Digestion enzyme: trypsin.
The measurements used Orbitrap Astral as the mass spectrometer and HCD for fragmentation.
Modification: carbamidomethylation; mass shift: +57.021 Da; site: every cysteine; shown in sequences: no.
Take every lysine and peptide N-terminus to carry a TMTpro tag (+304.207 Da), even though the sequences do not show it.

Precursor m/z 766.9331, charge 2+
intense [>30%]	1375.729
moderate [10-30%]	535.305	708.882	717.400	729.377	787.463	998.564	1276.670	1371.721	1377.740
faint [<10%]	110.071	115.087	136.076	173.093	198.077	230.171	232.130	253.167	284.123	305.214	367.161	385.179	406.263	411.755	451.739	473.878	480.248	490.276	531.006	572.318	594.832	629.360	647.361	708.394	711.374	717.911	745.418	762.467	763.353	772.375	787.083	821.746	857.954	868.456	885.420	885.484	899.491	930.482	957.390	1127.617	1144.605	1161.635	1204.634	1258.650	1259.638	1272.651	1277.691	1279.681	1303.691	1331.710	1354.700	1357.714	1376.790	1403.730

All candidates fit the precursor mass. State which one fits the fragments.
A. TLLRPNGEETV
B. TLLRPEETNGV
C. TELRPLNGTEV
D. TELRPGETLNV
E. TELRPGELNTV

D.

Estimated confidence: 99%
Peak identities: 232.130 [y2]; 305.214 [cleaved tag]; 406.263 [b1]; 535.305 [b2]; 594.832 [b8^2]; 708.394 [b10^2]; 711.374 [y7-18]; 729.377 [y7]; 787.463 [b4-17]; 868.456 [y8-17]; 885.484 [y8]; 998.564 [y9]; 1127.617 [y10]